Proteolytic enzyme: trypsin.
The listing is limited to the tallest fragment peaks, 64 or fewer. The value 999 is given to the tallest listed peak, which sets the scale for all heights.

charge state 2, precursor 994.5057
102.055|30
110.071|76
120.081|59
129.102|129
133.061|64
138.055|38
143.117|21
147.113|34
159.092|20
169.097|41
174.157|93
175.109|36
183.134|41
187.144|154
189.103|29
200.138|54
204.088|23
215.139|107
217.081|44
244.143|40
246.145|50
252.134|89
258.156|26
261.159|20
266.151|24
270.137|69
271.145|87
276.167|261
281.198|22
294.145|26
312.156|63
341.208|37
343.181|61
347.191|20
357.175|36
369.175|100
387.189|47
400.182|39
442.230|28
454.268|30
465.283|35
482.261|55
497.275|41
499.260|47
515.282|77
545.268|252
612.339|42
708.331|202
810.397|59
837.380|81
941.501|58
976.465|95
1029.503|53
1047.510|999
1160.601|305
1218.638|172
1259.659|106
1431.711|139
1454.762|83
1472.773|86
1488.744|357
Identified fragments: {"276.17": "y2", "545.27": "y5", "708.33": "y6", "837.38": "y7", "1047.51": "y9", "1160.60": "y10", "1259.66": "y11", "1431.71": "y13", "1488.74": "y14", "217.08": "b2", "387.19": "b4", "941.50": "b10", "258.16": "y2-18", "1029.50": "y9-18", "312.16": "b3-18", "369.18": "b4-18", "482.26": "b5-18", "810.40": "b9-18", "102.06": "a1"}
Best hit: ESLGLGGDVLPLEYPGDTR 0.99
Elemental formula: C87H138N22O31
Calculated monoisotopic mass: 1986.9898 Da
Error: +3.5 ppm
Intensity explained: 58%
Bond coverage: 11 of 18
Order not shown by the fragments: E1-S2, L3-G4, G7-D8, P11-L12, P15-D17, T18-R19